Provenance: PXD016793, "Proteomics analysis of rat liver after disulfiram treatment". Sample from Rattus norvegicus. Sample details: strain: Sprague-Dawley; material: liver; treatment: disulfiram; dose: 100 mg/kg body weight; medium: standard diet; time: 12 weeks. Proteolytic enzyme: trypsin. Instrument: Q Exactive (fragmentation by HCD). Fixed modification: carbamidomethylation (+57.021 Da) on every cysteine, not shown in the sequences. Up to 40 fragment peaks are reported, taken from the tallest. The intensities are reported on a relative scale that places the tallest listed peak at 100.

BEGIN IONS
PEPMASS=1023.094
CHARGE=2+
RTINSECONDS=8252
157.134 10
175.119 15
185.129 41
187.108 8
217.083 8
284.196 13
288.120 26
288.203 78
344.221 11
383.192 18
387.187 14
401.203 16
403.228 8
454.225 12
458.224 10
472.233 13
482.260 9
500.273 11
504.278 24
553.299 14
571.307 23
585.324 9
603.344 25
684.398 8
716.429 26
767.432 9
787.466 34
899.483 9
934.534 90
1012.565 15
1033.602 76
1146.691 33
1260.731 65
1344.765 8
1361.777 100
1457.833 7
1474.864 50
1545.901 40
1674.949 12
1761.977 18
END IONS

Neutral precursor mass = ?
(m/z − 1.00728) × 2 = 2044.173 Da.

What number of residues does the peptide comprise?
The peptide has 19 residues.

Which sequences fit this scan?
LAVSEALTNLVFALVTDLR (90%)

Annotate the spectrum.
1361.777 y12 | 934.534 y8 | 288.203 y2 | 1033.602 y9 | 1260.731 y11 | 1474.864 y13 | 185.129 b2 | 1545.901 y14 | 787.466 y7 | 1146.691 y10 | 288.120 internal SEA | 716.429 y6 | 603.344 y5 | 504.278 y4 | 571.307 b6 | 1761.977 y16 | 401.203 internal SEAL | 175.119 y1 | 1012.565 b10 | 387.187 internal AVSE | 553.299 b6-H2O | 284.196 b3 | 1674.949 y15 | 500.273 b5 | 157.134 a2 | 767.432 b8-H2O | 482.260 b5-H2O | 899.483 b9 | 217.083 internal SE | 403.228 y3 | 684.398 b7 | 187.108 internal VS | 1344.765 y12-NH3 | 1457.833 y13-NH3

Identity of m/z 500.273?
m/z 500.273 is assigned as b5, that is, the first 5 residues (LAVSE), charge 1+.

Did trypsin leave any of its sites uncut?
No missed cleavages.